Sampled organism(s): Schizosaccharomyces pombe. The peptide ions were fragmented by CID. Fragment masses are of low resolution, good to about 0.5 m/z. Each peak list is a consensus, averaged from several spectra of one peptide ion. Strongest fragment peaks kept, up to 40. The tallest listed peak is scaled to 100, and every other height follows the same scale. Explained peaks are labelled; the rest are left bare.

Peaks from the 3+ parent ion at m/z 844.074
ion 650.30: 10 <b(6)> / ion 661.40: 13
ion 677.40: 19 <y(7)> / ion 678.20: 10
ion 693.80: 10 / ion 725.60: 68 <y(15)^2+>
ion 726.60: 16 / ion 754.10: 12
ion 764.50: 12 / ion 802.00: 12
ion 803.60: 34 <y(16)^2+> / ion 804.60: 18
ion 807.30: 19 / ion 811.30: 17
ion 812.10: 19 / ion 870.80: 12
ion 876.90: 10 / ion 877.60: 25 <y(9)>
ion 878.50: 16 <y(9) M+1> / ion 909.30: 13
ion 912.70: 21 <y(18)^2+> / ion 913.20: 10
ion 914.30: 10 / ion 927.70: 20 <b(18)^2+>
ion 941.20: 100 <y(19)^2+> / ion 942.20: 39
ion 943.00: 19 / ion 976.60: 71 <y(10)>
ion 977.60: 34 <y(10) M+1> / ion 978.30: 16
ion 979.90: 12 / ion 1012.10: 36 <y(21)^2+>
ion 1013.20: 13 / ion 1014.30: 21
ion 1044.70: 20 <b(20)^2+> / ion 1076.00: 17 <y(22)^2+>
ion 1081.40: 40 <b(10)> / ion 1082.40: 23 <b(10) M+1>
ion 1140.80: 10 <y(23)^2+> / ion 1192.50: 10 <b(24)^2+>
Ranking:
#1 SYEQAAGFARPGSTMVTVSM(+15.99)PAGAK	probable, 85%
#2 SYEQAAGFARPGSTM(+15.99)VTVSMPAGAK	outside chance, 15%
These differ only in where the modification sits.
Modifications: oxidation on M20 | Chemical formula: C108H172N30O36S2 | Monoisotopic mass: 2529.1992 Da | Intensity explained: 63% | Protein's organism: Schizosaccharomyces pombe | Residues whose order the peaks leave open: S1-Y2, F8-A9, P11-M15, T17-V18, S19-M20, P21-A24